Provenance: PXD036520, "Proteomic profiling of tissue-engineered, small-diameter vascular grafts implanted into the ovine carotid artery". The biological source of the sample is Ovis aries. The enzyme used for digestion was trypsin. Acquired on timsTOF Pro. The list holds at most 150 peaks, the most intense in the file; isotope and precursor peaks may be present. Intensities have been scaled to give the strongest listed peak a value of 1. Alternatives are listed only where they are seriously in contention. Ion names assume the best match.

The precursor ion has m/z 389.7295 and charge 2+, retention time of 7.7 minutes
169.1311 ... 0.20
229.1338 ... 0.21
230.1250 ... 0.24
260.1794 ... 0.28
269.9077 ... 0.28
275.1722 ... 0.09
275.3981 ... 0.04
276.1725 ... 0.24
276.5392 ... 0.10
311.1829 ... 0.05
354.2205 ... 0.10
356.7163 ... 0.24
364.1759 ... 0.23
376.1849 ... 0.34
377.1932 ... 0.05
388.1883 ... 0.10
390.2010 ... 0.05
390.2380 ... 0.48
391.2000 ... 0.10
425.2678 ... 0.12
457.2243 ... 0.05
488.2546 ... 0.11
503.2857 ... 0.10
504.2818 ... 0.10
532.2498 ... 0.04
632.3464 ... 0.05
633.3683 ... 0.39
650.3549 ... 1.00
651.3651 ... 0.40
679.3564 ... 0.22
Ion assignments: y3 +AGK = 275.1722 | y5 +LD = 503.2857 | y6 +F = 650.3549 | b2 +KF = 276.1725 | b4 +LD = 504.2818 | b6 +AG = 632.3464
Sequence: KFLDAGK [probable]
Molecular formula: C36H59N9O10; Theoretical neutral mass: 777.4385 Da; Bonds covered: 4 of 6; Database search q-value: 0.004